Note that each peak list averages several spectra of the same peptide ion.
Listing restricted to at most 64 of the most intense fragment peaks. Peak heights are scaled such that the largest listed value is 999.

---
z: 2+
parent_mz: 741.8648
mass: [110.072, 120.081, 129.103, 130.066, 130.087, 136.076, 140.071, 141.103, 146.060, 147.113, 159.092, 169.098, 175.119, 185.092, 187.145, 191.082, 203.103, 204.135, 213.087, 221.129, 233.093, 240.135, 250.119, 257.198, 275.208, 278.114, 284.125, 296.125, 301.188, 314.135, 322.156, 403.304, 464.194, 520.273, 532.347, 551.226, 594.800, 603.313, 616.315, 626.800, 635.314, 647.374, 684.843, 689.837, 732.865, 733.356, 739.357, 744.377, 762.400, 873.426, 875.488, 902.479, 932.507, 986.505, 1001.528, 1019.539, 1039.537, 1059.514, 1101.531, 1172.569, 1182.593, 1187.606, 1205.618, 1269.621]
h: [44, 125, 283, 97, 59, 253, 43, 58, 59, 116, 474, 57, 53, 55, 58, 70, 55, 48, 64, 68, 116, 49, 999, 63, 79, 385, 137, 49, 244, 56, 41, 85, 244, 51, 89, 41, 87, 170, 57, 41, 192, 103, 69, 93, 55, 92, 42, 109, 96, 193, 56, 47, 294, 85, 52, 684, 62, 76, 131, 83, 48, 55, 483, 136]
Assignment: NYWSGLDDEKKK [99%]
Modified residues: none; Bond coverage: 11 of 11
Marked peaks: y1-H2O at 129.103, y1-NH3 at 130.087, immonium Y at 136.076, y1 at 147.113, immonium W at 159.092, a2 at 250.119, y2-H2O at 257.198, y2 at 275.208, b2 at 278.114, y3 at 403.304, b3 at 464.194, y4 at 532.347, b4 at 551.226, y10-NH3 2+ at 594.800, y10 2+ at 603.313, y5 at 647.374, y11 2+ at 684.843, precursor-H2O 2+ at 732.865, precursor-NH3 2+ at 733.356, y6 at 762.400, y7 at 875.488, y8 at 932.507, y9-H2O at 1001.528, y9 at 1019.539, y10-H2O at 1187.606, y10 at 1205.618

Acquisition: Origin (species): Escherichia coli. Fragmentation mode: HCD.